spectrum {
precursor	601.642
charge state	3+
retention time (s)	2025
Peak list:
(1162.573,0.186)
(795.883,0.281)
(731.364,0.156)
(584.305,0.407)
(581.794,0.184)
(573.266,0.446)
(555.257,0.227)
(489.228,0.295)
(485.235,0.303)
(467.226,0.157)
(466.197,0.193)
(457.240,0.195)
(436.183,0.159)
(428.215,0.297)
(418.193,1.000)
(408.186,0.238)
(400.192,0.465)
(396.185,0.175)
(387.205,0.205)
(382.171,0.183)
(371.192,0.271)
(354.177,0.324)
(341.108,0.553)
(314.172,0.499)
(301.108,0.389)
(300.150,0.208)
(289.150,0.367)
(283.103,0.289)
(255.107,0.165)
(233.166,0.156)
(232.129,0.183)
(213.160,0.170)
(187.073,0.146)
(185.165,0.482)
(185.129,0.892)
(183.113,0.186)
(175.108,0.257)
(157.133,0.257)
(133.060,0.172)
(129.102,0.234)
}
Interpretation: LVEGEIAEEAAEKATSR
Confidence: possible
Precursor neutral mass: 1801.904 Da
Identified fragments: 185.165 [a2], 213.160 [b2], 581.794 [y11^2], 731.364 [y14^2], 795.883 [y15^2], 1162.573 [y11]

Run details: The sample under study is from Homo sapiens. Conditions of this sample: material: blood serum; clinical group: healthy; extract: endogenous peptides (below 10 kDa ultrafiltrate, C18 desalted). No digest: the peptides were measured without adding a protease. Instrument | Q Exactive HF.